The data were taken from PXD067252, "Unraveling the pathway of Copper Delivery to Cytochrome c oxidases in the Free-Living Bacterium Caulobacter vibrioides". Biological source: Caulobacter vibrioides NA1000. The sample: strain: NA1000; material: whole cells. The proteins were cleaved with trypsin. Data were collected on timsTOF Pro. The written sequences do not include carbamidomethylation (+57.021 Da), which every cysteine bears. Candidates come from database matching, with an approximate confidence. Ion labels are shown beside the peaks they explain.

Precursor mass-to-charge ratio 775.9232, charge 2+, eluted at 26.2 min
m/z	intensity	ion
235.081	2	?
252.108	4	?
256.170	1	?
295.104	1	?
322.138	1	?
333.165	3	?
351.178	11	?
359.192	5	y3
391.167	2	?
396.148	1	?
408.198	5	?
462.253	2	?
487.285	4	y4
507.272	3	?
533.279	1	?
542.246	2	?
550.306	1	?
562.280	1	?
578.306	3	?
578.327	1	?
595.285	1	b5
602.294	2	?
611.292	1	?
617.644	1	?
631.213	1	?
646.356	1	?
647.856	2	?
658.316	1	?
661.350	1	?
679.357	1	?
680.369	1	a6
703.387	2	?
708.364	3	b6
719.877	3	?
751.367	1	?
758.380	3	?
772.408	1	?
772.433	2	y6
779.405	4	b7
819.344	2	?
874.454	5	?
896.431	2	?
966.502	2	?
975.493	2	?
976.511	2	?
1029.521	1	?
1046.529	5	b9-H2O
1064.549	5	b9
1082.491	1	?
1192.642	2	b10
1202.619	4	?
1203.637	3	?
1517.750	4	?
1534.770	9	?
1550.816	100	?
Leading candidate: KEHEALAWVKPDK
Match confidence: fairly confident
Runners-up: -
Mods: none
Formula: C71H111N19O20
Calculated monoisotopic mass: 1549.8253 Da
Precursor error: +4.2 ppm
Explained intensity: 14%
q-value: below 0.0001
Species: Caulobacter vibrioides
Measured neutral mass: 1549.832 Da